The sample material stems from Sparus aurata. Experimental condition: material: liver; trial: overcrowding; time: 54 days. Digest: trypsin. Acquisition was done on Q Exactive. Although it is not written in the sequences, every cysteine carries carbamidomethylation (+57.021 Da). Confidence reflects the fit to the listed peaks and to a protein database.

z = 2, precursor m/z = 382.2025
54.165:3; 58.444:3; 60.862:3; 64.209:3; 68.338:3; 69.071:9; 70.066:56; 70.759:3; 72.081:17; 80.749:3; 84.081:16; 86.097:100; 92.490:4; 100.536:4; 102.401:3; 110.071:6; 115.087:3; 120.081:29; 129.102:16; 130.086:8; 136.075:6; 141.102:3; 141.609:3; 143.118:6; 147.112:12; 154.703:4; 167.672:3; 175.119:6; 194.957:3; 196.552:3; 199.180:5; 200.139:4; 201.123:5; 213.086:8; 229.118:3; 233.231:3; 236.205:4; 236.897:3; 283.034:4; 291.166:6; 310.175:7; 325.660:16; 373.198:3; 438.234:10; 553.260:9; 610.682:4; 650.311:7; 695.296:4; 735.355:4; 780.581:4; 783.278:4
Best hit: IPDFSGK
P(correct): 98%
Modifications: none | Calculated mass: 762.3912 Da | Mass error: -1.0 ppm | Backbone bonds with an ion: 5 of 6 | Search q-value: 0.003 | Precursor neutral mass: 762.390 Da | Order not fixed by the main ion series: S5-G6
Fragment annotation:
mz,ion
70.066,Imm-P
84.081,Imm-K-NH3
86.097,Imm-L/I
120.081,Imm-F
129.102,y1-H2O
130.086,y1-NH3
147.112,y1
213.086,internal PD
291.166,y3
325.660,y6++
373.198,precursor-H2O++
438.234,y4
553.260,y5
650.311,y6